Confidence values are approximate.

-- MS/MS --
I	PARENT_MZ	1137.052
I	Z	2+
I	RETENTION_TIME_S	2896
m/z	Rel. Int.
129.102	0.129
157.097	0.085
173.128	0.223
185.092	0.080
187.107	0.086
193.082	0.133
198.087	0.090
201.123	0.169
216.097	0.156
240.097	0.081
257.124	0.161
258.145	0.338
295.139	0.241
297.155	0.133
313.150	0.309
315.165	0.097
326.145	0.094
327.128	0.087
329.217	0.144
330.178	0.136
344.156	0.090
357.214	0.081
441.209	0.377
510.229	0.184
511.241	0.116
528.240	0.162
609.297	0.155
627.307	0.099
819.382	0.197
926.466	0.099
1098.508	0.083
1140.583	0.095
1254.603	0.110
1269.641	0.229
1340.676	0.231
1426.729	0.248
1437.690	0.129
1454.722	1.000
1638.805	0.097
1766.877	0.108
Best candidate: SLGVGDLVERNEANPSQQSVSS (very likely, 90%)
Formula: C92H153N29O38; Order not fixed by the main ion series: S1-L2, G5-E12, P15-S16, Q18-V20
Peak annotations: 129.102: internal GV-CO, 157.097: internal GV, 173.128: a2, 185.092: internal PS, 187.107: internal SV, 193.082: y2, 198.087: internal SQ-H2O, 201.123: b2, 216.097: internal SQ, 257.124: internal QQ, 258.145: b3, 295.139: internal PSQ-H2O, 297.155: internal QSV-H2O, 313.150: internal PSQ, 315.165: internal QSV, 326.145: internal SQQ-H2O, 329.217: a4, 344.156: internal SQQ, 357.214: b4, 441.209: internal PSQQ, 528.240: internal PSQQS, 627.307: internal PSQQSV, 819.382: y8, 1269.641: b12, 1340.676: b13, 1426.729: a14, 1437.690: b14-NH3, 1454.722: b14, 1638.805: b16, 1766.877: b17

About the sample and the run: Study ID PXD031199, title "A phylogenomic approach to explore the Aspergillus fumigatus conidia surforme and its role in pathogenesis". Experimental condition: material: conidial surface peptides (trypsin shaving); medium: potato dextrose agar. Protein cleavage by trypsin. Acquisition instrument: Q Exactive HF.